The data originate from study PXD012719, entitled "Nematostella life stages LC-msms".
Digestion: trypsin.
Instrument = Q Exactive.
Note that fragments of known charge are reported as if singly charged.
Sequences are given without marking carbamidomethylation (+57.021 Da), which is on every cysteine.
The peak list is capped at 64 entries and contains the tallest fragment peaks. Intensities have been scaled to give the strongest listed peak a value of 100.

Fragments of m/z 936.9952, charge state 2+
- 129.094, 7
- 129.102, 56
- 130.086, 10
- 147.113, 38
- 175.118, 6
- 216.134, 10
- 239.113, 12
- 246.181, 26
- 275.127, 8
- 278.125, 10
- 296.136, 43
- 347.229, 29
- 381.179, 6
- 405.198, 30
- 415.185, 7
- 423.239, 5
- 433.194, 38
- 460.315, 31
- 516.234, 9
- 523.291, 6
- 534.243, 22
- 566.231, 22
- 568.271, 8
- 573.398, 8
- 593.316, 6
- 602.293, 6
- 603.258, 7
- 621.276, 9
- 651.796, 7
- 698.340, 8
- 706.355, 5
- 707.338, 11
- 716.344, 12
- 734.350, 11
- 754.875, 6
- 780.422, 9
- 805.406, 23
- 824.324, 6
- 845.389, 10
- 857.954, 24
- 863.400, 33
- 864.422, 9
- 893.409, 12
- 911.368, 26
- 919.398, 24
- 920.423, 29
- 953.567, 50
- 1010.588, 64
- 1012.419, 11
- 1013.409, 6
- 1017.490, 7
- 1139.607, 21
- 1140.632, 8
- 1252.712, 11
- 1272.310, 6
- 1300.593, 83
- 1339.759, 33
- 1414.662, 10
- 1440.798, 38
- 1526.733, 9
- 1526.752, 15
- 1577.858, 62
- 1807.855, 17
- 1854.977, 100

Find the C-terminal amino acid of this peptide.
K (lysine).

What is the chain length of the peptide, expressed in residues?
Its length is 18 residues.

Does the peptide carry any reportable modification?
Modifications to report: none.

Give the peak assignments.
b13 at 1300.593 | y10 at 1010.588 | y15 at 1577.858 | y1-H2O at 129.102 | y9 at 953.567 | b3 at 296.136 | y14 at 1440.798 | y1 at 147.113 | b4 at 433.194 | b8 at 863.400 | y13 at 1339.759 | y4 at 460.315 | a4 at 405.198 | b9 at 920.423 | y3 at 347.229 | y2 at 246.181 | y16++ at 857.954 | b16-H2O++ at 805.406 | b5 at 534.243 | b15 at 1526.752 | HT internal at 239.113 | b7-H2O at 716.344 | b7 at 734.350 | y12 at 1252.712 | b14++ at 707.338 | b3-H2O at 278.125 | y1-NH3 at 130.086 | b8-H2O at 845.389 | y15-H2O++ at 780.422 | b6 at 621.276 | b5-H2O at 516.234 | HH internal at 275.127 | b14-H2O++ at 698.340 | y5 at 573.398 | b6-H2O at 603.258 | b4-H2O at 415.185 | EGPP internal at 381.179 | b15-H2O++ at 754.875

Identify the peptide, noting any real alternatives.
{"TGHHTSLEGPPGEILTVK": "99%"}

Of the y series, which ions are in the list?
y1, y2, y3, y4, y5, y9, y10, y12, y13, y14, y15 and y16.

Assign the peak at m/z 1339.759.
The peak at m/z 1339.759 belongs to y13, i.e. the last 13 residues (SLEGPPGEILTVK), charge 1+.